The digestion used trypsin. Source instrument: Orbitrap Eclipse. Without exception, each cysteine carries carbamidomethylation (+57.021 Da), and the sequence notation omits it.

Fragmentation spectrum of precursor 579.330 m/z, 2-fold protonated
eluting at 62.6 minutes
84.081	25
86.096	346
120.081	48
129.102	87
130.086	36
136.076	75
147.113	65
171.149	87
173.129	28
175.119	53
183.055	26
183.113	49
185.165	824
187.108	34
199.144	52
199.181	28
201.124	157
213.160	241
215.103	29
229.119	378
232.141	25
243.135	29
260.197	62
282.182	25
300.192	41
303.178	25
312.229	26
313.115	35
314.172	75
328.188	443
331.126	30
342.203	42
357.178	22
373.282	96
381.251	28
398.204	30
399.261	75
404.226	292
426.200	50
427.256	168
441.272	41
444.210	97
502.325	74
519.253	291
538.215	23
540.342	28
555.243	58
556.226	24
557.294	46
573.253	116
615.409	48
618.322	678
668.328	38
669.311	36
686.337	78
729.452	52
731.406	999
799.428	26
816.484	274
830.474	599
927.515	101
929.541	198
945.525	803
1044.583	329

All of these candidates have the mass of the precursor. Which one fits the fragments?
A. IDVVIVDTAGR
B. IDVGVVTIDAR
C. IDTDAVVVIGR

IDVVIVDTAGR, choice A. Counting the matched b and y ions gives 13 for A, 6 for B and 5 for C.

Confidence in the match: 0.99
Identified fragments:
175.119  y(1)
232.141  y(2)
303.178  y(3)
404.226  y(4)
519.253  y(5)
618.322  y(6)
731.406  y(7)
830.474  y(8)
929.541  y(9)
229.119  b(2)
328.188  b(3)
427.256  b(4)
540.342  b(5)
201.124  a(2)
300.192  a(3)
399.261  a(4)
171.149  internal-VV-CO
185.165  internal-VI-CO
187.108  internal-DV-CO
199.144  internal-VV
213.160  internal-VI
215.103  internal-DV
312.229  internal-VVI
314.172  internal-DVV
86.096  imm L/I